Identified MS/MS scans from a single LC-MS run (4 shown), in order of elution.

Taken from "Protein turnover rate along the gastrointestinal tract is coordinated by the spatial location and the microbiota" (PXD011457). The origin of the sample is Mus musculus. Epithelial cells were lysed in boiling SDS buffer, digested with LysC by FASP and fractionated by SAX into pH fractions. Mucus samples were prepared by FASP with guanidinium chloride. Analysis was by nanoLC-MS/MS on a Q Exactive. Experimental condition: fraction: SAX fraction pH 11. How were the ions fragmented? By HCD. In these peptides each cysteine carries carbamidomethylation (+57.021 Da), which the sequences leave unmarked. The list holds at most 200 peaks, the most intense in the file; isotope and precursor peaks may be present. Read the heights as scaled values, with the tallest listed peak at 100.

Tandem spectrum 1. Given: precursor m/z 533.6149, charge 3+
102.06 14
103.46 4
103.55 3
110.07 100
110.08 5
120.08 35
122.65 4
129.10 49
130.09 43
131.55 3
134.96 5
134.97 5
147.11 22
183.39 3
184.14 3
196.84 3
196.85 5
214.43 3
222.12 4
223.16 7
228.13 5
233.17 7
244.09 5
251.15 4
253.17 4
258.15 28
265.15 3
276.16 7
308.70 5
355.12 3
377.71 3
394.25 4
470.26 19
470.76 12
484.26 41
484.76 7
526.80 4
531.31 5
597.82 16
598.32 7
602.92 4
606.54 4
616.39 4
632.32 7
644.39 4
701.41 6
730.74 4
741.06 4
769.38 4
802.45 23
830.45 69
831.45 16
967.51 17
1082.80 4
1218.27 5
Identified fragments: 147.11 -> y1 +K, 276.16 -> y2 +E, 632.32 -> y5 +INE, 769.38 -> y6 +H, 531.31 -> b4, 644.39 -> b5 +I, 701.41 -> b6 +G, 830.45 -> b7 +E, 967.51 -> b8 +H, 484.26 -> b8^2, 597.82 -> b10^2 +IN, 129.10 -> y1-18, 130.09 -> y1-17, 258.15 -> y2-18, 233.17 -> a2, 616.39 -> a5, 802.45 -> a7, 223.16 -> int HI-28, 228.13 -> int NI, 244.09 -> int NE, 251.15 -> int HI, 102.06 -> immonium E, 110.07 -> immonium H, 120.08 -> immonium F, 484.76 -> b8^2 isotope, 598.32 -> b10^2 isotope, 831.45 -> b7 isotope
Best hit: FIRNIGEHINEEK
Chance of being right: 99%
Modifications: none; Precursor error: +1.0 ppm; Matched intensity: 80%; Protein match: 2-5A-dependent ribonuclease (Rnasel, Q05921); Organism: Mus musculus; Order taken from the database: F1-N4, I9-N10

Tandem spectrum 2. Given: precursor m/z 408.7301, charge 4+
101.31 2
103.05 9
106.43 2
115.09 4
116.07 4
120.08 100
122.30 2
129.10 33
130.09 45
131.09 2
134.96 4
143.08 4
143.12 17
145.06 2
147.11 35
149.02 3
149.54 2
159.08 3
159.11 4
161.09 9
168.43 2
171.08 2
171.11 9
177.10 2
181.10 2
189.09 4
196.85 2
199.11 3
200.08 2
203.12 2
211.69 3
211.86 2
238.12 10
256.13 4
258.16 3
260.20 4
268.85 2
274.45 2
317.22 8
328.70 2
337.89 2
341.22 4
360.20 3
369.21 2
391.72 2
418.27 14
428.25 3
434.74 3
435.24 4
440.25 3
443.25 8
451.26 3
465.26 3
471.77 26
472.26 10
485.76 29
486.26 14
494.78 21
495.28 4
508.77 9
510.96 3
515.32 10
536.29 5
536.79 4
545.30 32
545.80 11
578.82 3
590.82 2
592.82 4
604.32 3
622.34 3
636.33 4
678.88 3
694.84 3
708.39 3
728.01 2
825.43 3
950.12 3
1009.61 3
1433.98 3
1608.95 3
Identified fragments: 147.11 -> y1 +K, 260.20 -> y2 +L, 317.22 -> y3 +G, 159.11 -> y3^2, 418.27 -> y4 +T, 515.32 -> y5 +P, 258.16 -> y5^2, 510.96 -> y16^3, 189.09 -> b2 +TS, 485.76 -> b11^2, 129.10 -> y1-18, 130.09 -> y1-17, 171.08 -> b2-18, 825.43 -> b9-17, 161.09 -> a2, 143.12 -> int GL-28, 145.06 -> int SG, 159.08 -> int TG, 171.11 -> int GL, 181.10 -> int PT-18, 199.11 -> int PT, 238.12 -> int PTG-18, 256.13 -> int PTG, 369.21 -> int PTGL, 120.08 -> immonium F, 131.09 -> y1-17 isotope, 486.26 -> b11^2 isotope
Best hit: TSGLRGRGGAGFPTGLK
Chance of being right: 99%
Modifications: none; Precursor error: +0.6 ppm; Matched intensity: 59%; Protein match: NADH dehydrogenase [ubiquinone] flavoprotein 1, mitochondrial (Ndufv1, Q91YT0); Organism: Mus musculus; Order taken from the database: G3-G11

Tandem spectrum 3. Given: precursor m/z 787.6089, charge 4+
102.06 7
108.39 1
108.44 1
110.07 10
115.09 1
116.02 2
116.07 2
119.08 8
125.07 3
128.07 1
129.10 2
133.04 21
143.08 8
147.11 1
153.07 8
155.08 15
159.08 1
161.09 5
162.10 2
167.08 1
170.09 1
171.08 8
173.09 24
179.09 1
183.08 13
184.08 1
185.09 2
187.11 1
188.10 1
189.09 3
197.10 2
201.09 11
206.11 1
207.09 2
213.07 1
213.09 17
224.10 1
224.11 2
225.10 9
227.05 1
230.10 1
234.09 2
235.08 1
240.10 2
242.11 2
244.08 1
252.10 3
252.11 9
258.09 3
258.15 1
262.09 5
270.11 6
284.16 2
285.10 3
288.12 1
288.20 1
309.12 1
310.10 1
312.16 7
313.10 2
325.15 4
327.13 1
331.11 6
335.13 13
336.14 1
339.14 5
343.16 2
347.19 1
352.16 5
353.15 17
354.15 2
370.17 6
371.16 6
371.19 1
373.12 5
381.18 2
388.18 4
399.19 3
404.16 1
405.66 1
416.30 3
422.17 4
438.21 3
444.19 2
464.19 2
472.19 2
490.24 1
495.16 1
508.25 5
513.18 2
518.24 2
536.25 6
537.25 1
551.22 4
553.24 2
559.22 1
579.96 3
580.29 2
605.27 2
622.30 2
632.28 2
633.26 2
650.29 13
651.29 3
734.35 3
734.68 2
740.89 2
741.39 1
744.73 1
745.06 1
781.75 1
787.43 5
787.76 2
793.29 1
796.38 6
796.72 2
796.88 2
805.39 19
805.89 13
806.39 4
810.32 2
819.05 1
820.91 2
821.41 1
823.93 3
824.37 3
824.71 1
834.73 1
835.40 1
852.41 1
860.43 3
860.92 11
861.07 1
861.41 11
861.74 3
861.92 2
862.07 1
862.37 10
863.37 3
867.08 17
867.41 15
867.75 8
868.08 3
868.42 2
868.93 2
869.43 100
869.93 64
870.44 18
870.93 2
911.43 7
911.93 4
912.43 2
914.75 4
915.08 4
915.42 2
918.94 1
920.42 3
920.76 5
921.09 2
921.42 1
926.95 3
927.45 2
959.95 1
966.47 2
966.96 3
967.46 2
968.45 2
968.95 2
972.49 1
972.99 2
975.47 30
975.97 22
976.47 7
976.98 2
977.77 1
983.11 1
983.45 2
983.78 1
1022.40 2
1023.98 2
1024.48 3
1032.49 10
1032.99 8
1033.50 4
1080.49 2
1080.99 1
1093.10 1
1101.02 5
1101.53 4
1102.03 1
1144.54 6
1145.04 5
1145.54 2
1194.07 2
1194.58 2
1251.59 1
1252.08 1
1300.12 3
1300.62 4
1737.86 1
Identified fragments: 147.11 -> y1 +K, 347.19 -> y3 +AE, 740.89 -> y12^2, 820.91 -> y13^2 +C, 1737.86 -> y14 +P, 869.43 -> y14^2, 579.96 -> y14^3, 926.95 -> y15^2 +D, 975.47 -> y16^2 +P, 1032.49 -> y17^2 +N, 1101.02 -> y18^2 +H, 734.35 -> y18^3, 1144.54 -> y19^2 +S, 1194.07 -> y20^2 +V, 796.38 -> y20^3, 1251.59 -> y21^2 +D, 834.73 -> y21^3, 1300.12 -> y22^2 +P, 867.08 -> y22^3, 920.42 -> y23^3 +C, 983.11 -> y25^3 +ST, 201.09 -> b2 +EA, 288.12 -> b3 +S, 129.10 -> y1-18, 258.15 -> y2-18, 860.43 -> y14-18^2, 860.92 -> y14-17^2, 966.47 -> y16-18^2, 966.96 -> y16-17^2, 1023.98 -> y17-17^2, 183.08 -> b2-18, 270.11 -> b3-18, 371.16 -> b4-18, 102.06 -> a1, 173.09 -> a2, 159.08 -> int AS, 161.09 -> int ST-28, 171.08 -> int ST-18, 185.09 -> int PD-28, 187.11 -> int VS, 189.09 -> int ST, 197.10 -> int SH-28, 207.09 -> int SH-18, 213.09 -> int PD, 224.11 -> int HN-28, 225.10 -> int SH, 230.10 -> int CP-28, 234.09 -> int TC-28, 244.08 -> int TC-18, 252.11 -> int HN, 258.09 -> int CP, 262.09 -> int TC, 312.16 -> int PDV, 327.13 -> int NPD, 339.14 -> int SHN, 373.12 -> int CPD, 399.19 -> int PDVS, 438.21 -> int VSHN, 464.19 -> int HNPD, 472.19 -> int CPDV, 536.25 -> int PDVSH, 650.29 -> int PDVSHN, 110.07 -> immonium H, 133.04 -> immonium C(cam), 184.08 -> b2-18 isotope, 537.25 -> int PDVSH isotope, 580.29 -> y14^3 isotope, 651.29 -> int PDVSHN isotope, 734.68 -> y18^3 isotope, 741.39 -> y12^2 isotope, 796.72 -> y20^3 isotope, 821.41 -> y13^2 isotope, 867.41 -> y22^3 isotope, 867.75 -> y22^3 2nd isotope, 868.08 -> y22^3 3rd isotope, 869.93 -> y14^2 isotope, 870.44 -> y14^2 2nd isotope, 870.93 -> y14^2 3rd isotope, 920.76 -> y23^3 isotope, 921.09 -> y23^3 2nd isotope, 921.42 -> y23^3 3rd isotope, 927.45 -> y15^2 isotope, 967.46 -> y16-17^2 isotope, 975.97 -> y16^2 isotope, 976.47 -> y16^2 2nd isotope, 976.98 -> y16^2 3rd isotope, 983.45 -> y25^3 isotope, 983.78 -> y25^3 2nd isotope, 1024.48 -> y17-17^2 isotope, 1032.99 -> y17^2 isotope, 1033.50 -> y17^2 2nd isotope, 1101.53 -> y18^2 isotope, 1102.03 -> y18^2 2nd isotope, 1145.04 -> y19^2 isotope, 1145.54 -> y19^2 2nd isotope, 1194.58 -> y20^2 isotope, 1252.08 -> y21^2 isotope, 1300.62 -> y22^2 isotope
Best hit: EASTCPDVSHNPDPCSLNPHRRSWAEK
Chance of being right: 90%
Modifications: only the fixed ones; Precursor error: +0.6 ppm; Matched intensity: 67%; Protein match: Mucin-2 (Muc2, Q80Z19); Organism: Mus musculus; Order taken from the database: E1-A2, S16-W24, A25-E26

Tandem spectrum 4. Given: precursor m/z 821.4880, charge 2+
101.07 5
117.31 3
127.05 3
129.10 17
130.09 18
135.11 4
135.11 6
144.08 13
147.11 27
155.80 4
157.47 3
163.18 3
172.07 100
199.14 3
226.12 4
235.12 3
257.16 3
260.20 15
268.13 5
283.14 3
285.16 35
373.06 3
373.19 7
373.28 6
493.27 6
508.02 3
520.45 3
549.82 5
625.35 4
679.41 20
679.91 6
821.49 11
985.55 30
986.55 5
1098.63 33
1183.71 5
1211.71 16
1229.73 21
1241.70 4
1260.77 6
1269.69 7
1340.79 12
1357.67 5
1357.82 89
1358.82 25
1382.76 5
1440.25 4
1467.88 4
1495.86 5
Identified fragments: 147.11 -> y1 +K, 260.20 -> y2 +L, 373.28 -> y3 +L, 1260.77 -> y10, 1357.82 -> y11 +P, 679.41 -> y11^2, 172.07 -> b2 +NG, 285.16 -> b3 +I, 1269.69 -> b11, 1495.86 -> b13 +LL, 129.10 -> y1-18, 130.09 -> y1-17, 1340.79 -> y11-17, 268.13 -> b3-17, 144.08 -> a2, 257.16 -> a3, 1241.70 -> a11, 1467.88 -> a13, 821.49 -> prec^2, 373.19 -> int PFQ, 101.07 -> immonium Q, 679.91 -> y11^2 isotope, 1358.82 -> y11 isotope
Best hit: NGIPFQLRTIELLK
Chance of being right: 90%
Modifications: none; Precursor error: +0.0 ppm; Matched intensity: 70%; Order taken from the database: N1-G2, F5-E11